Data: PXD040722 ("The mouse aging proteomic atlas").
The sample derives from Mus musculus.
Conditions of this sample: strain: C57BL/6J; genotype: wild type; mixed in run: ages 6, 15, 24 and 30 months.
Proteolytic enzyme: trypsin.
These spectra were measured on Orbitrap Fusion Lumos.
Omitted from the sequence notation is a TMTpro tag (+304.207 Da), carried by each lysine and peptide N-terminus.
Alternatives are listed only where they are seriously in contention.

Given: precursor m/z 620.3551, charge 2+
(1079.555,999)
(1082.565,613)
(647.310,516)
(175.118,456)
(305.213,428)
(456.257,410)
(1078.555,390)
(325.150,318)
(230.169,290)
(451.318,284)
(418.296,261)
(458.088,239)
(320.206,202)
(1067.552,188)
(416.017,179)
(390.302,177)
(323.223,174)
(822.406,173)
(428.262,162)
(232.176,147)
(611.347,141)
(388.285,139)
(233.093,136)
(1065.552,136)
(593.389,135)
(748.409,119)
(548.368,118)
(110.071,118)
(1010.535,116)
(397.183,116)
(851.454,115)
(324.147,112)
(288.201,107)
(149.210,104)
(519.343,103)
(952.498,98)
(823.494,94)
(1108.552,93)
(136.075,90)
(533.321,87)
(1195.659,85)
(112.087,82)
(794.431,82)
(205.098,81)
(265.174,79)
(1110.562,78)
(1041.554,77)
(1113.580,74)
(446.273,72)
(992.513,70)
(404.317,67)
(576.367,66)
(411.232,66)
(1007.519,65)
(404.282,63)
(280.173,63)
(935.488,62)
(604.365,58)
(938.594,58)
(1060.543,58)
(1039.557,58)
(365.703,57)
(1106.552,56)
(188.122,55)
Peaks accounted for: 647.310 [y5-NH3], 175.118 [y1], 305.213 [tag ion], 418.296 [b1], 390.302 [a1], 822.406 [y7], 428.262 [y4-H2O], 611.347 [parent-H2O(2+)], 548.368 [a3], 851.454 [b5], 288.201 [y2], 519.343 [b2], 952.498 [b6], 112.087 [Imm-R-NH3], 794.431 [b4], 446.273 [y4], 576.367 [b3]
Match: LTGW[Dioxidation]GTLR
Probability correct: 0.90
Molecular formula: C49[13C]7H91N13[15N]2O16
Mass error: +1.0 ppm
Cleavages seen: 7 of 7
Order not fixed by the main ion series: none